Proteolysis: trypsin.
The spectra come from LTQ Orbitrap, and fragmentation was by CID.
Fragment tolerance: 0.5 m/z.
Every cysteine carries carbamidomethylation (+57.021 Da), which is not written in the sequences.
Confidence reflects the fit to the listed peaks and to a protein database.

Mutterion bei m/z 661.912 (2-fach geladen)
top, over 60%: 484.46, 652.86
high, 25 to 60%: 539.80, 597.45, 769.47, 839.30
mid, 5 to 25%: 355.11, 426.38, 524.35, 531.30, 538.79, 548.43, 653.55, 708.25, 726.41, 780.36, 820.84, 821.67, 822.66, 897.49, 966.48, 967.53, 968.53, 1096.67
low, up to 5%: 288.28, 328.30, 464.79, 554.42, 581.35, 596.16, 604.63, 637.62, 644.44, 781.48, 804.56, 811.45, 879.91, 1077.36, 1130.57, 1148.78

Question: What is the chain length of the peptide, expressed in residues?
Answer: Its length is 12 residues.

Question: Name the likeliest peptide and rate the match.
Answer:
- LLQAQTALPVIR - 99%

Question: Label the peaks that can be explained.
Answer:
mz,ion
288.28,y2
355.11,b3
426.38,b4
484.46,y4
539.80,y10-H2O++
554.42,b5
597.45,y5
652.86,precursor-H2O++
708.25,b7-H2O
726.41,b7
769.47,y7
811.45,a8
839.30,b8
897.49,y8
968.53,y9
1096.67,y10
1148.78,b11

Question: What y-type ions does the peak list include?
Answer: y2, y4, y5, y7, y8, y9 and y10.

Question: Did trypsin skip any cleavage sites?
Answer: No, none.